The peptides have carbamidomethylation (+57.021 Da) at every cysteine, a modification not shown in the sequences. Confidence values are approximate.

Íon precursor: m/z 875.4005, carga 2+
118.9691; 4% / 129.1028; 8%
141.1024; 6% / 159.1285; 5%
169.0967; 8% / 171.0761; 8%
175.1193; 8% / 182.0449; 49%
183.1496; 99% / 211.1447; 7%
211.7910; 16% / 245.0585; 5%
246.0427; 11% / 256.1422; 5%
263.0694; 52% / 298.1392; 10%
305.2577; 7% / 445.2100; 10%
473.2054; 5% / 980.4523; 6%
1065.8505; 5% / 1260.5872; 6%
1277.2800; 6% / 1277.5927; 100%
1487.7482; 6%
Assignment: DM[Oxidation]PIPAEMFAQQAER - 0.90
Precursor error: +0.1 ppm
Explained intensity: 71%
Bonds covered: 4 of 14
Protein: Trigger factor (tig, Q0KBK5)
Organism: Cupriavidus necator
Observed mass: 1748.786 Da
Order taken from the database: D1-M2, P3-I4, P5-E7, M8-E14
Ions assigned:
  175.1193 y_1
  980.4523 y_8
  1277.5927 y_11
  1487.7482 y_13
  263.0694 b_2
  473.2054 b_4
  245.0585 b_2-H2O
  445.2100 a_4
  141.1024 internal PA-CO
  169.0967 internal PA
  183.1496 internal PI-CO
  211.1447 internal PI
  298.1392 internal PAE

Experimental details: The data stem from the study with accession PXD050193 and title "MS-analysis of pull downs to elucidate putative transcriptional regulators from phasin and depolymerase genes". Taxon: Cupriavidus necator H16. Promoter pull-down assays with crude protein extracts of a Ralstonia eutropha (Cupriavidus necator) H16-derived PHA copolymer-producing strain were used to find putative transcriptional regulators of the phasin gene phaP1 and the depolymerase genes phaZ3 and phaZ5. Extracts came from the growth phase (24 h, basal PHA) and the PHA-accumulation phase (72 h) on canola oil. Recorded for this sample: strain: Re2058/pCB113 (derived from H16); material: promoter pull-down eluate from crude protein extract; medium: mineral salts medium with canola oil and urea; treatment: promoter DNA pull-down. Digestion: trypsin. Instrument of acquisition: Q Exactive HF. The peak lists were processed by MaxQuant, which moves fragments of known charge to their 1+ m/z.